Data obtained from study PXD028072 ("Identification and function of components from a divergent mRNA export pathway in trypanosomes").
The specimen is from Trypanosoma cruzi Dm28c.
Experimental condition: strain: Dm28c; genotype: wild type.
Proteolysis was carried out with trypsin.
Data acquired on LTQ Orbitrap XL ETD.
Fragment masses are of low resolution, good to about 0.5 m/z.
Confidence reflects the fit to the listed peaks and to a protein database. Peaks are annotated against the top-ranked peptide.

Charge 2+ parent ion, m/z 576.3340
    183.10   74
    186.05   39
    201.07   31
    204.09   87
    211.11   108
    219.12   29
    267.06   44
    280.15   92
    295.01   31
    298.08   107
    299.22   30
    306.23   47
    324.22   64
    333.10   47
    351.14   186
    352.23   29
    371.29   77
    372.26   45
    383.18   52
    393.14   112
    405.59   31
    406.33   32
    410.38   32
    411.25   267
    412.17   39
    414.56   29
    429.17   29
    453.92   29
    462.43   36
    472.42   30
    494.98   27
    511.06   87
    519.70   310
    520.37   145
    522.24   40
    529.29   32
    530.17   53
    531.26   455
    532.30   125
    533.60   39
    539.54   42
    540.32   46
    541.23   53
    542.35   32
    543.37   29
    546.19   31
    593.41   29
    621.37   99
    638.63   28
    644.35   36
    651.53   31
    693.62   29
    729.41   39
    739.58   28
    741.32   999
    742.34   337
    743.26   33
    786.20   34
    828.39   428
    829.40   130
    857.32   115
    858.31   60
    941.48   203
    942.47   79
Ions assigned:
m/z 183.10: a2
m/z 211.11: b2
m/z 306.23: b3-H2O
m/z 324.22: b3
m/z 383.18: a4
m/z 393.14: b4-H2O
m/z 411.25: b4
m/z 412.17: b4+i
m/z 519.70: y9^2
m/z 531.26: y4
m/z 532.30: y4+i
m/z 593.41: a6
m/z 621.37: b6
m/z 644.35: y5
m/z 741.32: y6
m/z 742.34: y6+i
m/z 828.39: y7
m/z 829.40: y7+i
m/z 941.48: y8
m/z 942.47: y8+i
Rank 1: LPLSPIPVC[Carbamidomethyl]R
ID confidence: high, 99%
Share of listed intensity explained: 65%
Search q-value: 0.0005
Protein match: Vacuolar protein sorting-associated protein 13 VPS13 adaptor binding domain-containing protein (TCDM_08061, V5AT23)
Protein positions: 342-351
Organism: Trypanosoma cruzi
Neutral mass: 1150.653 Da
Order not fixed by the main ion series: P7-R10